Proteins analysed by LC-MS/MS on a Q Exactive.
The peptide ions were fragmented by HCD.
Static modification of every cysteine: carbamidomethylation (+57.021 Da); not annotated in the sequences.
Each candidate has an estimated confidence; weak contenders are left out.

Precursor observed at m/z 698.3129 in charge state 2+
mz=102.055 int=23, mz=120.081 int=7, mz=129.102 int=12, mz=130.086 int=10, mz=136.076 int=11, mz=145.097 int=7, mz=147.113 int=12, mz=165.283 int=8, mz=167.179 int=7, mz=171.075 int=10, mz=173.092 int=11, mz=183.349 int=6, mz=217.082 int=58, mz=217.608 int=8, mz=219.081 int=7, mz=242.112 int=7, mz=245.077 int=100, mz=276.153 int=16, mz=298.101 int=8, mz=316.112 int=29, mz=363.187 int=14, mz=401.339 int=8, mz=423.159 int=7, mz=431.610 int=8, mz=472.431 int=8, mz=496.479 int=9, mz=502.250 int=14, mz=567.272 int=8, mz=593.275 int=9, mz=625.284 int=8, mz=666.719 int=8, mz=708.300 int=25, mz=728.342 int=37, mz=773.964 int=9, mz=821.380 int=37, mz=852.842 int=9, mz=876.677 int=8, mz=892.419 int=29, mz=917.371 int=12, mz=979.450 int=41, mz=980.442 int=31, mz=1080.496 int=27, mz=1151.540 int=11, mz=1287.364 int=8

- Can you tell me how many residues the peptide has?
  Residue count: 13.

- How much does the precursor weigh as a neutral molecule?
  M = (m/z − 1.00728) × 2 = 1394.611 Da.

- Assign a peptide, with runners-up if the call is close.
  DEATSALDTESEK
Certainty: 0.99

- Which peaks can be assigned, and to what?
  102.06 -> imm E, 129.10 -> y1-H2O, 130.09 -> y1-NH3, 145.10 -> int. AT-CO, 147.11 -> y1, 173.09 -> int. AT, 217.08 -> a2, 245.08 -> b2, 276.15 -> y2, 298.10 -> b3-H2O, 316.11 -> b3, 363.19 -> y3, 567.27 -> y11-H2O²⁺, 593.28 -> y5, 708.30 -> y6, 821.38 -> y7, 892.42 -> y8, 979.45 -> y9, 1080.50 -> y10, 1151.54 -> y11

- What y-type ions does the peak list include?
  y1, y2, y3, y5, y6, y7, y8, y9, y10 and y11.

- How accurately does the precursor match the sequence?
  +4.5 ppm, based on a calculated m/z of 698.3097.